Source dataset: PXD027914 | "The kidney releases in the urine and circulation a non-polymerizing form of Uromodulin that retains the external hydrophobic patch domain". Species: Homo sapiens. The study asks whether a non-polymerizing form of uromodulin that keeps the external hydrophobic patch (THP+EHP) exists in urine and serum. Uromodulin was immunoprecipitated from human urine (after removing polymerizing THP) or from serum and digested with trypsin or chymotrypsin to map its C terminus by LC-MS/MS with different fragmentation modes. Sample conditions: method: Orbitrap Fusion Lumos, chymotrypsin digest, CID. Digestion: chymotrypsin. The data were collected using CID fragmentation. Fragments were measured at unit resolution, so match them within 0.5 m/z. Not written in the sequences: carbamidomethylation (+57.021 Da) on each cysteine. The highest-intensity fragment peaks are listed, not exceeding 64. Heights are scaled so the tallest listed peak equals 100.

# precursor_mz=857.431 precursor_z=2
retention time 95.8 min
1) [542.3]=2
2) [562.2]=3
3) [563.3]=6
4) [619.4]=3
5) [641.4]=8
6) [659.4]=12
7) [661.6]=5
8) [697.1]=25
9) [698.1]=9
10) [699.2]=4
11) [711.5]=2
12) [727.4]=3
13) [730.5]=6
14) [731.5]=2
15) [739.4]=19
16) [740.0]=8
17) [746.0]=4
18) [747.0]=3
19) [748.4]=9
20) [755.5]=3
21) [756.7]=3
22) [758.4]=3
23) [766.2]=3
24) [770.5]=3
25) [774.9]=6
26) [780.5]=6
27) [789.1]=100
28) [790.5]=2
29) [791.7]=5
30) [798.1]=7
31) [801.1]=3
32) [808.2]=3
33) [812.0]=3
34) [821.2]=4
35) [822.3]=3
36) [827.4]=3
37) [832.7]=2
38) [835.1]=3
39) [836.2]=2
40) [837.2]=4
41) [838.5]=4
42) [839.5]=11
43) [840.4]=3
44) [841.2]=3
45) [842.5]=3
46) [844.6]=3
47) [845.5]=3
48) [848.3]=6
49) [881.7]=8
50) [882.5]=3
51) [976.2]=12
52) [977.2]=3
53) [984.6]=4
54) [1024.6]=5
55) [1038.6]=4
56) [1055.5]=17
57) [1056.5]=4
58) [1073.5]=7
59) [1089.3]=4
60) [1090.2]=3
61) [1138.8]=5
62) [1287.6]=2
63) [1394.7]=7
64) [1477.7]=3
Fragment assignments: 542.3: b5, 562.2: y5, 641.4: b6, 659.4: y6, 727.4: a7, 730.5: y7, 731.5: y7 isotope, 755.5: b7, 827.4: y8-NH3, 984.6: b9, 1038.6: b10-NH3, 1055.5: b10, 1073.5: y10, 1287.6: y12, 1394.7: b13, 1477.7: b14-H2O
Potential peptides:
#1 VEVVDVNDNAPEITVT (prob. 99%)
Monoisotopic mass: 1712.8469 Da; Backbone bonds with an ion: 8 of 15; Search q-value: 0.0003; Protein match: Protocadherin gamma-C3 (PCDHGC3, Q9UN70); Residues: 340-355; Organism: Homo sapiens; Peptide ends: one end was not made by the enzyme; Residues the ladder does not order: V1-V4, D8-N9, E12-I13, T14-T16